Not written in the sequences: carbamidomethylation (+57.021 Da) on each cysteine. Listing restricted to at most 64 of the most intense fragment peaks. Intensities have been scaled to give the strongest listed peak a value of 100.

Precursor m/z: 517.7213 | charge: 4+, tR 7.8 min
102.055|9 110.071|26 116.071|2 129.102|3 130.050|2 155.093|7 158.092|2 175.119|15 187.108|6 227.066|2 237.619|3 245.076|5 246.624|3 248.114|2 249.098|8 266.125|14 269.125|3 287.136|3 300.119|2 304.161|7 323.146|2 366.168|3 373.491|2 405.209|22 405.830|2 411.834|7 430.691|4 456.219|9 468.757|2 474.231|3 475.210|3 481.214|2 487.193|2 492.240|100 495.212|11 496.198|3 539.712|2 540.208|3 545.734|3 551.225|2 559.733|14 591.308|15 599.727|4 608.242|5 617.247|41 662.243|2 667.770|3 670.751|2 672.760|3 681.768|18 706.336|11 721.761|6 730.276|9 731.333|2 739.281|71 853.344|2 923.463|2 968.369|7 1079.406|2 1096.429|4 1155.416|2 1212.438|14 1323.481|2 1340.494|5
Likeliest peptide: HQGHRDEEEDEDVSTER - very strong
Mods: none
Formula: C80H122N28O37
Calculated mass: 2066.8526 Da
Matched intensity: 81%
Bonds covered: 13 of 16
Source protein: Sarcoplasmic reticulum histidine-rich calcium-binding protein (HRC, P23327)
Location: 345-361
Observed mass: 2066.856 Da
Residues the ladder does not order: H1-Q2, H4-D6
Peak identities: 175.119 y1 +R | 304.161 y2 +E | 405.209 y3 +T | 492.240 y4 +S | 246.624 y4²⁺ | 591.308 y5 +V | 706.336 y6 +D | 266.125 b2 +HQ | 323.146 b3 +G | 731.333 b6 +HRD | 366.168 b6²⁺ | 430.691 b7²⁺ +E | 495.212 b8²⁺ +E | 559.733 b9²⁺ +E | 373.491 b9³⁺ | 617.247 b10²⁺ +D | 411.834 b10³⁺ | 681.768 b11²⁺ +E | 739.281 b12²⁺ +D | 158.092 y1-NH3 | 287.136 y2-NH3 | 474.231 y4-H2O | 475.210 y4-NH3 | 237.619 y4-H2O²⁺ | 248.114 b2-H2O | 249.098 b2-NH3 | 551.225 b9-NH3²⁺ | 608.242 b10-H2O²⁺ | 672.760 b11-H2O²⁺ | 730.276 b12-H2O²⁺ | 187.108 internal VS | 227.066 internal DE-H2O | 245.076 internal DE | 102.055 E immonium | 110.071 H immonium

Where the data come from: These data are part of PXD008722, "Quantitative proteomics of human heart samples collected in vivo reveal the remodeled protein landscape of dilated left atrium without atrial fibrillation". The sample derives from Homo sapiens. Sample details: material: right atrium biopsy; clinical group: mitral valve regurgitation; fraction: 5. The digest was prepared with trypsin. How were the spectra acquired? On Q Exactive, using HCD.